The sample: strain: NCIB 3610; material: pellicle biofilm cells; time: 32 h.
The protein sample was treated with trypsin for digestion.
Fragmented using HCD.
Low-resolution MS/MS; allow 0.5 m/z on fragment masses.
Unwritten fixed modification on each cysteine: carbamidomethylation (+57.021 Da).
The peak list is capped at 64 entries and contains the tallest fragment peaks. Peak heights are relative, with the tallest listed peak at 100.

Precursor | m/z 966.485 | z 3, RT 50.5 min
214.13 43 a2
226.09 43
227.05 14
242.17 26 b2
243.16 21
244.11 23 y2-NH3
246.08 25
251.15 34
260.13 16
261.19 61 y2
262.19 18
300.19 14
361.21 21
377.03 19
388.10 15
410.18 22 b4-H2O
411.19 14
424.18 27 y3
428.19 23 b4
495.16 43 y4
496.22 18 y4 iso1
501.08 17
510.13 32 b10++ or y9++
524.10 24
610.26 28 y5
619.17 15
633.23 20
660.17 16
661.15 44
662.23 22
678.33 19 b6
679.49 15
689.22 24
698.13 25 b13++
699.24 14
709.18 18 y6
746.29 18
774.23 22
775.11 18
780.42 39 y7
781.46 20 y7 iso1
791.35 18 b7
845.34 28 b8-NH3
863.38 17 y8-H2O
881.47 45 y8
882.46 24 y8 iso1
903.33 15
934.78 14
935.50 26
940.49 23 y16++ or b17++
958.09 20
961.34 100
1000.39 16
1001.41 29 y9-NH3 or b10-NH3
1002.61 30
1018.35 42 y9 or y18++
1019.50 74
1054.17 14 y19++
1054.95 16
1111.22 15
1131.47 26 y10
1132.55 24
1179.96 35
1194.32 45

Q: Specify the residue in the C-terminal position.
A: K (lysine).

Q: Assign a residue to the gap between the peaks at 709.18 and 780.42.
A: Observed 71.24, residue mass 71.04, matched to alanine (A).

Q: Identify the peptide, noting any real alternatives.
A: QIGELHLAGVCTDICVLHTAVDAYNK - very high

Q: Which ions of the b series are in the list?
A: b2, b4, b6, b7 and b13.

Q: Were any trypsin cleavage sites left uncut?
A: Count: 0.